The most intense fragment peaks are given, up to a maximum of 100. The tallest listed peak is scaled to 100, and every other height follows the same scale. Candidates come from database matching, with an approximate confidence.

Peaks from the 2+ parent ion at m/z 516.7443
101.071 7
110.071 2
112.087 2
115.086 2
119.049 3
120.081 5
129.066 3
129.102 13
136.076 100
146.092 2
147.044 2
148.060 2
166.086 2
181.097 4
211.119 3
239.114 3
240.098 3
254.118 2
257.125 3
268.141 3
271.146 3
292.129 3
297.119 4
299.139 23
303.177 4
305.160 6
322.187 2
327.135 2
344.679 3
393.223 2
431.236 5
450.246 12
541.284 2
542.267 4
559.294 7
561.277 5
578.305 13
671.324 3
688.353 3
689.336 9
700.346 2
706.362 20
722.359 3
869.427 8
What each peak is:
  166.086 y1
  322.187 y2
  393.223 y3
  450.246 y4
  578.305 y5
  706.362 y6
  869.427 y7
  327.135 b2
  305.160 y2-17
  561.277 y5-17
  689.336 y6-17
  299.139 a2
  129.066 int(GA)
  257.125 int(QQ)
  292.129 int(YQ)
  101.071 Imm-Q
  112.087 Imm-R-17
  120.081 Imm-F
  136.076 Imm-Y
Putative IDs:
1) YYQQGARF - 90%
Mods: none
Elemental formula: C48H65N13O13
Error: -8.2 ppm
Matched intensity: 72%
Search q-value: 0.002
Precursor neutral mass: 1031.474 Da
Residues whose order the peaks leave open: none

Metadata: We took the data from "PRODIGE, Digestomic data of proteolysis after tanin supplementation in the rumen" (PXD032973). Sample origin: Medicago x varia. Peptides analyzed as is, no protease digest.